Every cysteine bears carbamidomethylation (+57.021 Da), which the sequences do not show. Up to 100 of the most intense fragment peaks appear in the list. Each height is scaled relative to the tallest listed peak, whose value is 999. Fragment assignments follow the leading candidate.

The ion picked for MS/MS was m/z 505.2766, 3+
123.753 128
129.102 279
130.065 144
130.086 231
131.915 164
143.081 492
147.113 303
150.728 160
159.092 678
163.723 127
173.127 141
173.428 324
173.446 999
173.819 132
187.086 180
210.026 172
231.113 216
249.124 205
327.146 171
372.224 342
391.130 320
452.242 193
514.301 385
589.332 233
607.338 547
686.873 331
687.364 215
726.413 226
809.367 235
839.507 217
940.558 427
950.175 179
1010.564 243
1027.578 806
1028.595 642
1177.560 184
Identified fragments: y1 at 147.113, y3 at 372.224, y7 at 839.507, y8 at 940.558, y9 at 1027.578, y9 2+ at 514.301, y10 2+ at 607.338, b2 at 143.081, y1-H2O at 129.102, y1-NH3 at 130.086, y9-NH3 at 1010.564, imm(W) at 159.092
Suggested sequence: AAGTWSTLRPTPQK
Match probability: 99%
Modifications: none; Molecular formula: C67H108N20O20; Mass error: +2.0 ppm; Matched intensity: 45%; Bond coverage: 7 of 13; Stretches of unproven order: G3-T4, L8-T11, P12-Q13

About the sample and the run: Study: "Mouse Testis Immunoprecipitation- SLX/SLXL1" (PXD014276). The sample is from Mus musculus. Sample details: material: testis lysate; treatment: SLX/SLXL1 antibody immunoprecipitation. Digestion protease: trypsin. Fragmentation type: HCD.